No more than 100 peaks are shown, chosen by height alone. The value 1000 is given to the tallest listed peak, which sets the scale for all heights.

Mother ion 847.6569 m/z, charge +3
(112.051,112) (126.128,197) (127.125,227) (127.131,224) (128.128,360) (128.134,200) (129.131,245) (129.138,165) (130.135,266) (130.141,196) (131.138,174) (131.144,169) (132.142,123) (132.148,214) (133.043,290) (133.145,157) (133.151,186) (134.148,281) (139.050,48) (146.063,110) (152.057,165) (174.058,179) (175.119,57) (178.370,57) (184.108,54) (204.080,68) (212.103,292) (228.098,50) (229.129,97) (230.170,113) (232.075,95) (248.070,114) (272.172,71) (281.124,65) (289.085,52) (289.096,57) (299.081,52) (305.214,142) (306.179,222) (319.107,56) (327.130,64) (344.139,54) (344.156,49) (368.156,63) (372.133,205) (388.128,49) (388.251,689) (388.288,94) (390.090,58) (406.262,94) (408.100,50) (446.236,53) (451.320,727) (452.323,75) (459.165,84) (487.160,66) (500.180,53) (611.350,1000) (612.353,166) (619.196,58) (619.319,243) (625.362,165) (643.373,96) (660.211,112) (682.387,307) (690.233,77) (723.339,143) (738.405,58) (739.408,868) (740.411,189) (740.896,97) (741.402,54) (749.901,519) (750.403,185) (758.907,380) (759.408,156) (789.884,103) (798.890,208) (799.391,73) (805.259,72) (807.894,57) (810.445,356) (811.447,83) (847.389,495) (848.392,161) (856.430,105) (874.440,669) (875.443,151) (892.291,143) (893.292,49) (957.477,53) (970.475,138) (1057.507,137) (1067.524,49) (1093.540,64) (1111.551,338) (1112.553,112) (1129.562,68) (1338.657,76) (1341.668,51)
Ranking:
1. [Acetyl]-MDPNC[Carbamidomethyl]SC[Carbamidomethyl]ASDGSC[Carbamidomethyl]SC[Carbamidomethyl]AGAC[Carbamidomethyl]K[TMTpro] [very strong, 99%]
Molecular formula: C88[13C]7H154N28[15N]2O39S6
Explained intensity: 54%
Backbone bonds with an ion: 11 of 19
Protein: Metallothionein-2 (Mt2, P02798)
Protein positions: 1-20
Observed mass: 2539.949 Da
Order not fixed by the main ion series: P3-N4, S6-C13
Peak assignments: {"126.13": "reporter ion", "127.13": "reporter ion", "127.13": "reporter ion", "128.13": "reporter ion", "128.13": "reporter ion", "129.13": "reporter ion", "129.14": "reporter ion", "130.14": "reporter ion", "130.14": "reporter ion", "131.14": "reporter ion", "131.14": "reporter ion", "132.14": "reporter ion", "132.15": "reporter ion", "133.04": "imm(C(cam))", "133.15": "reporter ion", "133.15": "reporter ion", "134.15": "reporter ion", "146.06": "a1", "174.06": "b1", "289.09": "b2", "289.10": "internal C[Carbamidomethyl]AG", "305.21": "cleaved tag", "306.18": "y2^2", "319.11": "internal SC[Carbamidomethyl]A", "327.13": "internal DPN", "372.13": "internal PNC[Carbamidomethyl]", "390.09": "internal C[Carbamidomethyl]SC[Carbamidomethyl]-18", "408.10": "internal C[Carbamidomethyl]SC[Carbamidomethyl]", "451.32": "y1", "452.32": "y1 isotope", "459.17": "internal PNC[Carbamidomethyl]S", "487.16": "internal DPNC[Carbamidomethyl]", "500.18": "b4", "611.35": "y2", "612.35": "y2 isotope", "619.20": "internal PNC[Carbamidomethyl]SC[Carbamidomethyl]", "660.21": "b5", "682.39": "y3", "690.23": "internal PNC[Carbamidomethyl]SC[Carbamidomethyl]A", "739.41": "y4", "740.41": "y4 isotope", "810.45": "y5", "811.45": "y5 isotope", "970.48": "y6", "1057.51": "y7"}

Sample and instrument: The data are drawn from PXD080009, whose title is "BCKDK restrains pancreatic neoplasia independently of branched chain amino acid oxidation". Organism: Mus musculus. Sample details: material: pancreas tissue; extract: phosphopeptide enrichment (Fe-NTA). The sample was digested using trypsin. MS instrument: Orbitrap Fusion Lumos | fragmentation: HCD.